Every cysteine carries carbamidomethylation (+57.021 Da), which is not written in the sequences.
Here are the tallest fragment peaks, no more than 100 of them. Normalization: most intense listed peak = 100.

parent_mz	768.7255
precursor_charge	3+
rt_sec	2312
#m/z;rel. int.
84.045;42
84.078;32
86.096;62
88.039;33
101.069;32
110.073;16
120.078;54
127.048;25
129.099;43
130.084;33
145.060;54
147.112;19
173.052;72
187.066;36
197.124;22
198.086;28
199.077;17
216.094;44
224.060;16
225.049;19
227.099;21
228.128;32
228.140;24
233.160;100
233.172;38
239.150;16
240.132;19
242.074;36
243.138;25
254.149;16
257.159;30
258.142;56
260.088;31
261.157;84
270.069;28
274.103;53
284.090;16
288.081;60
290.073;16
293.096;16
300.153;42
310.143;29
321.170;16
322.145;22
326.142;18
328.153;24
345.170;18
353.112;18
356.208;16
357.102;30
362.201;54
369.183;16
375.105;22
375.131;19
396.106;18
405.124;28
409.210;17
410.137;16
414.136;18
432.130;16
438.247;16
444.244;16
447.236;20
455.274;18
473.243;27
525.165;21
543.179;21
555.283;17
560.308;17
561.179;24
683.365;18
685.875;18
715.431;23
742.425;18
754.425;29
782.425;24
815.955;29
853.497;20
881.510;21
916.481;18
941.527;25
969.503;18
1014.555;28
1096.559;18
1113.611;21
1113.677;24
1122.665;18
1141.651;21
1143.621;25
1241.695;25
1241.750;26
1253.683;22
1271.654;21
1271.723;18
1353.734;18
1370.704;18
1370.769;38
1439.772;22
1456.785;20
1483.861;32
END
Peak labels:
y1 +K: 147.112
y3 +SQ: 362.201
y8: 916.481
y10 +AR: 1143.621
y11 +Q: 1271.654
y12 +V: 1370.769
y12(2+): 685.875
y13 +I: 1483.861
y13(2+): 742.425
y14(2+) +F: 815.955
b2 +DG: 173.052
b3 +D: 288.081
b4 +S: 375.105
b5 +G: 432.130
b6 +E: 561.179
y1-NH3: 130.084
y2-H2O: 257.159
y2-NH3: 258.142
y3-NH3: 345.170
y4-NH3: 473.243
y11-H2O: 1253.683
y12-NH3: 1353.734
b3-H2O: 270.069
b4-H2O: 357.102
b5-H2O: 414.136
b6-H2O: 543.179
b13-H2O: 1370.704
a1: 88.039
a2: 145.060
a3: 260.088
int(SGE): 274.103
int(GEI): 300.153
int(PET-H2O): 310.143
int(PET): 328.153
int(QAR): 356.208
int(VQAR): 455.274
int(PETVQ): 555.283
imm(E-H2O): 84.045
imm(K-NH3): 84.078
imm(L/I): 86.096
imm(Q): 101.069
imm(F): 120.078
Peptide call: DGDSGEIFIVQARPETVQSQK (prob. 99%)
Modified residues: none; Calculated mass: 2303.1394 Da; Share of listed intensity explained: 48%; Residues whose order the peaks leave open: D1-G2, A12-R13, P14-Q18, S19-Q20

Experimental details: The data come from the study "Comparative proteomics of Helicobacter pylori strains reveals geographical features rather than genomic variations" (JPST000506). The protease here was trypsin.